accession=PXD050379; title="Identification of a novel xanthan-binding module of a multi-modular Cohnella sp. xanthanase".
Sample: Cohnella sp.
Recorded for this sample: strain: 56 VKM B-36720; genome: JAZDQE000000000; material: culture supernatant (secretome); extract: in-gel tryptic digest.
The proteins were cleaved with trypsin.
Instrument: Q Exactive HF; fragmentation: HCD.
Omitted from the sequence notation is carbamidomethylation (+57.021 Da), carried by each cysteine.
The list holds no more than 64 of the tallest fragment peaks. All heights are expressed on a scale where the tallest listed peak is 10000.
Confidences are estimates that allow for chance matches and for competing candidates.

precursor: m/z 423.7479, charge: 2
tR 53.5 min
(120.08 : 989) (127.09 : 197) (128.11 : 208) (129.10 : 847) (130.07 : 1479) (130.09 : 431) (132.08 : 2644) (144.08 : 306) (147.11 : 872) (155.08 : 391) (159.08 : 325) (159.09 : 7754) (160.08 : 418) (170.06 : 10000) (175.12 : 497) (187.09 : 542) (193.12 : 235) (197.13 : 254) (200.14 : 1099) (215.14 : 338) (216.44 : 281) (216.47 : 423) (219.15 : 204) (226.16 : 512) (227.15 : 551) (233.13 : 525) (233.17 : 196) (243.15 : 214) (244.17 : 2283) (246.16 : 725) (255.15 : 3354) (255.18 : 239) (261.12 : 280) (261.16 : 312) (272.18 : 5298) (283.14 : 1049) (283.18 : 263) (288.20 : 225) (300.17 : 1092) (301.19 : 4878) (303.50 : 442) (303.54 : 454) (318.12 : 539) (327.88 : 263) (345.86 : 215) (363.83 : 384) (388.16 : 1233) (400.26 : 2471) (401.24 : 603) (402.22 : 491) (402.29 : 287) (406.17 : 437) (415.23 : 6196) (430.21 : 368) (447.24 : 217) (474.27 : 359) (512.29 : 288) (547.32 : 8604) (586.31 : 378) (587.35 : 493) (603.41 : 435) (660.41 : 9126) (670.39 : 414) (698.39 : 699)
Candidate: WLFVGPK
ID confidence: confident
Close rivals: none close
Modifications: none
Elemental formula: C44H63N9O8
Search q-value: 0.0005
Measured neutral mass: 845.481 Da
Residues whose order the peaks leave open: none
Peak labels: 147.11 is y1; 244.17 is y2; 301.19 is y3; 400.26 is y4; 547.32 is y5; 660.41 is y6; 300.17 is b2; 447.24 is b3; 129.10 is y1-H2O; 130.09 is y1-NH3; 226.16 is y2-H2O; 283.18 is y3-H2O; 272.18 is a2; 415.23 is p-NH3++; 127.09 is int(GP-CO); 155.08 is int(GP); 233.17 is int(LF-CO); 261.16 is int(LF); 120.08 is immonium F; 159.09 is immonium W